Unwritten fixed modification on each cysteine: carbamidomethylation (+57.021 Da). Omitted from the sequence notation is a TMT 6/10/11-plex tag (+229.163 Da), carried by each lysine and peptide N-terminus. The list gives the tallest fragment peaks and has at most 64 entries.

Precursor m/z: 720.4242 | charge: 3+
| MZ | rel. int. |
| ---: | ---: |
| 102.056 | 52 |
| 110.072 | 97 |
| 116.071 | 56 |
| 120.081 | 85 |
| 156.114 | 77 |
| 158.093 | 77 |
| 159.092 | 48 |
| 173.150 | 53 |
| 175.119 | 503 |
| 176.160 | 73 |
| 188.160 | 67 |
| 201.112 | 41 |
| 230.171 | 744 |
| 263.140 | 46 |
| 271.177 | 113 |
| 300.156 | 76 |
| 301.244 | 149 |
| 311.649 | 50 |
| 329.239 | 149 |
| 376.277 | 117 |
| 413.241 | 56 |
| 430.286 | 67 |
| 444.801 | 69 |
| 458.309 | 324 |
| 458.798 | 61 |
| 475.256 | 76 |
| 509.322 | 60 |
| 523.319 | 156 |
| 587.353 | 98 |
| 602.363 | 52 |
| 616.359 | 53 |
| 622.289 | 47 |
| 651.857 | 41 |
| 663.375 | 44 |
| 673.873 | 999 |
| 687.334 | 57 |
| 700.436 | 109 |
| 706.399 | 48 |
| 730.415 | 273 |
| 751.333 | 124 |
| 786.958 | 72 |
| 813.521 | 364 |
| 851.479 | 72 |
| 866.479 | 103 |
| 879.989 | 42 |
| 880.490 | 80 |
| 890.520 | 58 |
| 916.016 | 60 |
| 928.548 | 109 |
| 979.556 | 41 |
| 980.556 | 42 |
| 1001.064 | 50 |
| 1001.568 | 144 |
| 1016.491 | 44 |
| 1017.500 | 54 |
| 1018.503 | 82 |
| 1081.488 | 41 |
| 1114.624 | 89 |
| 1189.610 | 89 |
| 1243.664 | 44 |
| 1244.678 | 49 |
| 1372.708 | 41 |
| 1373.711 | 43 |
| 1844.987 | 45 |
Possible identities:
1) VTKEEWDIIEGLIR: firm
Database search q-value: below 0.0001
Precursor neutral mass: 2158.251 Da
Order not fixed by the main ion series: none
Fragment ions:
mz,ion
673.873,b7(2+)
230.171,cleaved tag
175.119,y1
813.521,y7
458.309,y4
730.415,b8(2+)
523.319,b5(2+)
329.239,b1
301.244,a1
271.177,y2-NH3
700.436,y6
928.548,y8
587.353,y5
1114.624,y9
880.490,b11(2+) isotope
158.093,y1-NH3
300.156,int(IEG)
786.958,b9(2+)
851.479,b10(2+)
430.286,b2
458.798,b4(2+)
916.016,y13(2+)
413.241,int(IIEG)
616.359,b6(2+)
102.056,imm(E)
1244.678,y10 isotope
159.092,imm(W)
1243.664,y10
1373.711,y11 isotope
879.989,b11(2+)
1372.708,y11

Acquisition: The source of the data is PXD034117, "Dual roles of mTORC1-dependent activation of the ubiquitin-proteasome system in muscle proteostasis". Sample origin: Mus musculus. The sample: material: skeletal muscle. Cleaved with trypsin. The instrument in this experiment was Q Exactive HF.